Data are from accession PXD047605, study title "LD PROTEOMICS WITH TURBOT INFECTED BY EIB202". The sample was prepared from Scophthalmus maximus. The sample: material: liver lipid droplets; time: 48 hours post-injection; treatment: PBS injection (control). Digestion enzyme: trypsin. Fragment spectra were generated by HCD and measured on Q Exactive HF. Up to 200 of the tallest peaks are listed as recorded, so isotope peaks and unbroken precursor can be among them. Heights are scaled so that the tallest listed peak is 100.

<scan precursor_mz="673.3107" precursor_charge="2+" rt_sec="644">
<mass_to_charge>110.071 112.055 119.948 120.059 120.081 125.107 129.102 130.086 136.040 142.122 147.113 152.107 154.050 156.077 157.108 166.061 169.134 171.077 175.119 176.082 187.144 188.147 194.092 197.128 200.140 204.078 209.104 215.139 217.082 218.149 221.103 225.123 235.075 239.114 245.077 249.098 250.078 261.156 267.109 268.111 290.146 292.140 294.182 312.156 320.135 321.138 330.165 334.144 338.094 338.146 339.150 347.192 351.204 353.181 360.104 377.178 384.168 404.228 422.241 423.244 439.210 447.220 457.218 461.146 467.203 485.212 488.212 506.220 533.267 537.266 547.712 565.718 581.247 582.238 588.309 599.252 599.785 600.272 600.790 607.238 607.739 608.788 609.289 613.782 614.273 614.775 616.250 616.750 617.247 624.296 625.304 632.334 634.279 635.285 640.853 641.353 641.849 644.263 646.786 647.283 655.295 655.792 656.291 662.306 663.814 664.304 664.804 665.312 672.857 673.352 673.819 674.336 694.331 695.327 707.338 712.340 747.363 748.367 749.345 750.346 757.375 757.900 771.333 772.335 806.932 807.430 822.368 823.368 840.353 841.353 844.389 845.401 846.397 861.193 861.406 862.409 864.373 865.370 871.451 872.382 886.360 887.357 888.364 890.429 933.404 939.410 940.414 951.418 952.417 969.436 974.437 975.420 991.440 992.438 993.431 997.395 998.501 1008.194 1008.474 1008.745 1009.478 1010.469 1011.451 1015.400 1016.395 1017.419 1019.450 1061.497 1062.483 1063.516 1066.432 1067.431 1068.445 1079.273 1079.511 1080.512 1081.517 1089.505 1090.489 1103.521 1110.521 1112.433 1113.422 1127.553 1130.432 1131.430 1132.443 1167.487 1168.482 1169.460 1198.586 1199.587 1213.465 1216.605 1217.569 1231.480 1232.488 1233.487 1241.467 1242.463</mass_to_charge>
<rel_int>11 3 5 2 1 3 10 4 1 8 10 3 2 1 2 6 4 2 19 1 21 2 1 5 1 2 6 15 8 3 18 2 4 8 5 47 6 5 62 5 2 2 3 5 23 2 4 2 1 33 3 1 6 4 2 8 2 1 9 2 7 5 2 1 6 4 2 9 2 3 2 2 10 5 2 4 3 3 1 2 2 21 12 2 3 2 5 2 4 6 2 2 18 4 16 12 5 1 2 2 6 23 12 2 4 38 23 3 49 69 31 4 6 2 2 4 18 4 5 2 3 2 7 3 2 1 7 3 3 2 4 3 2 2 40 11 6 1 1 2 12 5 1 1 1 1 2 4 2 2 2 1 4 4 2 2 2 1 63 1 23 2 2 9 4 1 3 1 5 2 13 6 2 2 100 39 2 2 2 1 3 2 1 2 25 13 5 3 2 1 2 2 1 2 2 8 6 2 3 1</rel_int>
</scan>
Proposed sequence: EHAFNLQESDR
Chance of being right: 99%
Mass error: +0.7 ppm | Intensity explained: 49% | Stretches of unproven order: none
Peak labels: imm H = 110.071 | imm F = 120.081 | y1-H2O = 157.108 | y1 = 175.119 | int(HA) = 209.104 | int(ES) = 217.082 | a2 = 239.114 | b2-H2O = 249.098 | b2 = 267.109 | b2 13C = 268.111 | y2 = 290.146 | b3-H2O = 320.135 | b3-H2O 13C = 321.138 | b3 = 338.146 | b3 13C = 339.150 | y3 = 377.178 | a4 = 457.218 | b4-H2O = 467.203 | b4 = 485.212 | y4-H2O = 488.212 | y4 = 506.220 | b5-H2O = 581.247 | b5 = 599.252 | y10-H2O^2 = 599.785 | y10-NH3^2 = 600.272 | y10^2 = 608.788 | y10^2 13C = 609.289 | y5 = 634.279 | y5 13C = 635.285 | prec-H2O^2 = 664.304 | prec-H2O^2 13C = 664.804 | prec-H2O^2 13C2 = 665.312 | b6-H2O = 694.331 | b6 = 712.340 | y6 = 747.363 | y6 13C = 748.367 | y7 = 861.406 | y7 13C = 862.409 | b8 = 969.436 | y8-NH3 = 991.440 | y8-NH3 13C = 992.438 | y8 = 1008.474 | y8 13C = 1009.478 | y9-H2O = 1061.497 | y9-NH3 = 1062.483 | y9 = 1079.511 | y9 13C = 1080.512 | y9 13C2 = 1081.517